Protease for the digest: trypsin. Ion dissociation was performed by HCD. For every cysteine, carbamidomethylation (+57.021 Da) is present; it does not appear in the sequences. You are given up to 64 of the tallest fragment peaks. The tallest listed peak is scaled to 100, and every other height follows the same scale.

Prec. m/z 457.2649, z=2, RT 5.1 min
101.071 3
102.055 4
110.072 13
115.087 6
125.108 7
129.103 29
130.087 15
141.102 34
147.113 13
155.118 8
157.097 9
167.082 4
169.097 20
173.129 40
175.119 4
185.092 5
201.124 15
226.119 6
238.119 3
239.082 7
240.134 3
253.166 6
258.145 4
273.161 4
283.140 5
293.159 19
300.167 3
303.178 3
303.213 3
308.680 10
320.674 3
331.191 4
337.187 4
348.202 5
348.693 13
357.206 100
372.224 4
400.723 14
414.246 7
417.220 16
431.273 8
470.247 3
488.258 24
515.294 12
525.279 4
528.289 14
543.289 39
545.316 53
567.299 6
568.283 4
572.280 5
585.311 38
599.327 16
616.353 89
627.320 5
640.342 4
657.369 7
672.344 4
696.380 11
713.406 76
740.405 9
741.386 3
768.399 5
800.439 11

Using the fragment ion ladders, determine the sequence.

Converting the precursor at m/z 457.2649 (2+) to neutral mass gives 912.515 Da.

y series, read from the C-terminus, beginning at water plus a proton (19.018):
y1 147.113: +128.095 = K
y2 303.213: +156.100 = R
y3 431.273: +128.060 = Q
y4 545.316: +114.043 = N
y5 616.353: +71.037 = A
y6 713.406: +97.053 = P
y7 800.439: +87.033 = S
From the last y ion to the whole peptide (MH+): 113.08 = L/I

With a calculated mass of 912.514 Da, LSPANQRK is the matched peptide. The ladders do not distinguish L from I.

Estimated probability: 0.99
Identified fragments: 147.113: y1, 303.213: y2, 431.273: y3, 545.316: y4, 273.161: y4^2+, 616.353: y5, 308.680: y5^2+, 713.406: y6, 357.206: y6^2+, 800.439: y7, 400.723: y7^2+, 201.124: b2, 129.103: y1-H2O, 130.087: y1-NH3, 414.246: y3-NH3, 528.289: y4-NH3, 599.327: y5-NH3, 300.167: y5-NH3^2+, 696.380: y6-NH3, 348.693: y6-NH3^2+, 173.129: a2, 141.102: int(PA-CO), 157.097: int(SP-CO), 167.082: int(SP-H2O), 169.097: int(PA), 185.092: int(SP), 283.140: int(PAN), 470.247: int(ANQR), 567.299: int(PANQR), 101.071: imm(Q)